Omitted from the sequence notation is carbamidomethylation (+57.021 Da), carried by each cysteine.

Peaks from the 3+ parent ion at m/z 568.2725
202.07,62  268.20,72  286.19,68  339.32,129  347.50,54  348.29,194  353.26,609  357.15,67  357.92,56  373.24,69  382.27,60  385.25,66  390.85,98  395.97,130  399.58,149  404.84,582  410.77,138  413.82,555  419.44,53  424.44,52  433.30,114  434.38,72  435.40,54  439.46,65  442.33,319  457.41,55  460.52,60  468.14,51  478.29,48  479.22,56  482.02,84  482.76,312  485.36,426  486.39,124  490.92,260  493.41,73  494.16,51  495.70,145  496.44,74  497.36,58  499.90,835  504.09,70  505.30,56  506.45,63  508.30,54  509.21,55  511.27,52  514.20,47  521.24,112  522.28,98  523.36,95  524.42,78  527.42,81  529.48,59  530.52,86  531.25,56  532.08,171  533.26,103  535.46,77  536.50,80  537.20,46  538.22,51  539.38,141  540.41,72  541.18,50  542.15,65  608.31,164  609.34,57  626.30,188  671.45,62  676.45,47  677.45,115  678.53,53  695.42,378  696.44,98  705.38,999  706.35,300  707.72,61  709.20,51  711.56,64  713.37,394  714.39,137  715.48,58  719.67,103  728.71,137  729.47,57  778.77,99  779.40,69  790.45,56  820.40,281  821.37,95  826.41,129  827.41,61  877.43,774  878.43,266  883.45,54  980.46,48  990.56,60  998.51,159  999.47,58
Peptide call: ERPNESLGDPSSWTK [99%]
Elemental formula: C72H111N21O27
Calculated mass: 1701.7958 Da
Mass error: -0.1 ppm
Protein match: Uncharacterized protein (TCDM_02558, V5BLI8)
Organism: Trypanosoma cruzi
Measured neutral mass: 1701.796 Da
Labelled peaks: b2-H2O (268.20) | b2 (286.19) | y6^2+ (353.26) | b7-H2O^2+ (404.84) | y7^2+ (410.77) | b7^2+ (413.82) | b8-H2O^2+ (433.30) | b8^2+ (442.33) | b4-H2O (479.22) | b9-H2O^2+ (490.92) | y9^2+ (495.70) | b9^2+ (499.90) | y4 (521.24) | y10^2+ or b10-H2O^2+ (539.38) | y5 (608.31) | b5 (626.30) | b6-H2O (695.42) | b6-H2O iso1 (696.44) | y6 (705.38) | y6 iso1 (706.35) | b6 (713.37) | b6 iso1 (714.39) | b13^2+ (728.71) | y7 (820.40) | y7 iso1 (821.37) | b7 (826.41) | b7 iso1 (827.41) | y8 (877.43) | y8 iso1 (878.43) | b8 (883.45) | b9-H2O (980.46) | y9 (990.56) | b9 (998.51) | b9 iso1 (999.47)

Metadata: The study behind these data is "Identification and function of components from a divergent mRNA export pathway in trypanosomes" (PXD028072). organism=Trypanosoma cruzi Dm28c. Sample conditions: strain: Dm28c; genotype: wild type. The protease used was trypsin. Source instrument: LTQ Orbitrap XL ETD. Low-resolution MS/MS; allow 0.5 m/z on fragment masses.